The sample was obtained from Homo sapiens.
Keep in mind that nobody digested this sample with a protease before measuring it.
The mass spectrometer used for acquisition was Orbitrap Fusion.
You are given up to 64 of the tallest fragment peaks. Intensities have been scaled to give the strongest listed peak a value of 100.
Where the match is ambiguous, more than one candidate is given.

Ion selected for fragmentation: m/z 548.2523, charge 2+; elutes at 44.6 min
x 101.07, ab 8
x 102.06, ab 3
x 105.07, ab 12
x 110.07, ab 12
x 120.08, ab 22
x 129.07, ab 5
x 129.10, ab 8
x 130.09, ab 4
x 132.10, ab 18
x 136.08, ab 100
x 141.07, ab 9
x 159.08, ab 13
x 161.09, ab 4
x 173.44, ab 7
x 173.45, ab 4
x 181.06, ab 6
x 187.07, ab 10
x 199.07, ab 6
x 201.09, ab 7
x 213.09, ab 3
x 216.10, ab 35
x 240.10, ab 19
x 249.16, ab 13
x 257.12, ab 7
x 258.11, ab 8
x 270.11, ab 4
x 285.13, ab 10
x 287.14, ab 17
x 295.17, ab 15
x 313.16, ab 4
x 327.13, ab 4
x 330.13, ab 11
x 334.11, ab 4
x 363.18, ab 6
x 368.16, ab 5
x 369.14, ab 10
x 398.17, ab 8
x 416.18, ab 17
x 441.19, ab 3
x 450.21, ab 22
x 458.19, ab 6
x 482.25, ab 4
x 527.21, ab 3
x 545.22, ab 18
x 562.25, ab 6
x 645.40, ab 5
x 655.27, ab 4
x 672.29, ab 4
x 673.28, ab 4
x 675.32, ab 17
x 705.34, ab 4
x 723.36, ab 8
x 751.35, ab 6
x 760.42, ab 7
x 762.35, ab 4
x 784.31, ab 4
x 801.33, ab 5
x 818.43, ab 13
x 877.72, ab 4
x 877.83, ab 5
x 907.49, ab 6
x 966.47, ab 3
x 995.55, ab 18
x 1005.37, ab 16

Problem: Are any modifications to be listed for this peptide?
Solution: None to report.

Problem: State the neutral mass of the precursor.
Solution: With 1.00728 as the proton mass, (m/z − 1.00728) × 2 = 1094.490 Da.

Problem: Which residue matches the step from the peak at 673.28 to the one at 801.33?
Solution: The two peaks differ by 128.05; this matches glutamine (Q), residue mass 128.06.

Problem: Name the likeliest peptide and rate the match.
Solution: SQAEEQQYL (very strong)

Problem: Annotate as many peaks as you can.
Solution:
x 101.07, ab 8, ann unknown
x 102.06, ab 3, ann immonium E
x 105.07, ab 12, ann unknown
x 110.07, ab 12, ann unknown
x 120.08, ab 22, ann unknown
x 129.07, ab 5, ann unknown
x 129.10, ab 8, ann unknown
x 130.09, ab 4, ann unknown
x 132.10, ab 18, ann y1
x 136.08, ab 100, ann immonium Y
x 141.07, ab 9, ann unknown
x 159.08, ab 13, ann unknown
x 161.09, ab 4, ann unknown
x 173.44, ab 7, ann unknown
x 173.45, ab 4, ann unknown
x 181.06, ab 6, ann unknown
x 187.07, ab 10, ann unknown
x 199.07, ab 6, ann b2-NH3
x 201.09, ab 7, ann unknown
x 213.09, ab 3, ann unknown
x 216.10, ab 35, ann b2
x 240.10, ab 19, ann unknown
x 249.16, ab 13, ann unknown
x 257.12, ab 7, ann unknown
x 258.11, ab 8, ann unknown
x 270.11, ab 4, ann b3-NH3
x 285.13, ab 10, ann unknown
x 287.14, ab 17, ann b3
x 295.17, ab 15, ann y2
x 313.16, ab 4, ann unknown
x 327.13, ab 4, ann unknown
x 330.13, ab 11, ann int(AEE)
x 334.11, ab 4, ann unknown
x 363.18, ab 6, ann unknown
x 368.16, ab 5, ann unknown
x 369.14, ab 10, ann unknown
x 398.17, ab 8, ann b4-H2O
x 416.18, ab 17, ann b4
x 441.19, ab 3, ann unknown
x 450.21, ab 22, ann unknown
x 458.19, ab 6, ann int(QAEE)
x 482.25, ab 4, ann unknown
x 527.21, ab 3, ann b5-H2O
x 545.22, ab 18, ann b5
x 562.25, ab 6, ann unknown
x 645.40, ab 5, ann unknown
x 655.27, ab 4, ann b6-H2O
x 672.29, ab 4, ann unknown
x 673.28, ab 4, ann b6
x 675.32, ab 17, ann unknown
x 705.34, ab 4, ann unknown
x 723.36, ab 8, ann unknown
x 751.35, ab 6, ann unknown
x 760.42, ab 7, ann unknown
x 762.35, ab 4, ann unknown
x 784.31, ab 4, ann b7-NH3
x 801.33, ab 5, ann b7
x 818.43, ab 13, ann unknown
x 877.72, ab 4, ann unknown
x 877.83, ab 5, ann unknown
x 907.49, ab 6, ann unknown
x 966.47, ab 3, ann unknown
x 995.55, ab 18, ann unknown
x 1005.37, ab 16, ann unknown

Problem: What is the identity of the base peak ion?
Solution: The identity of the m/z 136.08 peak is immonium Y: the immonium ion of tyrosine.